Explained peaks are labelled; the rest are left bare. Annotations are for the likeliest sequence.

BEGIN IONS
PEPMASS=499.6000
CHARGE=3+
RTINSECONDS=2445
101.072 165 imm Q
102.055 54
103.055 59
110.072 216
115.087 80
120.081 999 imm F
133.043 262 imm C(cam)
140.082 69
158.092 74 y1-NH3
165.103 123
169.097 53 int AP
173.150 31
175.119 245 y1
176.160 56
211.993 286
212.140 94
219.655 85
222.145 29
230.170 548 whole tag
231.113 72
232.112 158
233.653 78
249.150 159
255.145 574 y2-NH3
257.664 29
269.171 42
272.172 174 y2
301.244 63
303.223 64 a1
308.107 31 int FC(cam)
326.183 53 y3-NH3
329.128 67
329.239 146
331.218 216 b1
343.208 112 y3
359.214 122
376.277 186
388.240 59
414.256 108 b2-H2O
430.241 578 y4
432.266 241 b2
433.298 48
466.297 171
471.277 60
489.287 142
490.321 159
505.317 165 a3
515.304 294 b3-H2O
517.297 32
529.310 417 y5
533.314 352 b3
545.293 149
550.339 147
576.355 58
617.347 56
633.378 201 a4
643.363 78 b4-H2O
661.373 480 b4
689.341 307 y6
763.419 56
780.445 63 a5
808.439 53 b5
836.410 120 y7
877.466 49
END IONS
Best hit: (tmt)-TTTQFC(cam)VSAPR, secure
Molecular formula: C61[13C]4H106N17[15N]O20S | Bonds covered: 10 of 10 | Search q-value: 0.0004 | Residues the ladder does not order: none

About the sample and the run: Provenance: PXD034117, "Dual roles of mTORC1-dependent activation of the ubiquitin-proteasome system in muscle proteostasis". Taxon: Mus musculus. Conditions of this sample: material: skeletal muscle. Digestion enzyme: trypsin. The mass spectrometer used for acquisition was Q Exactive HF.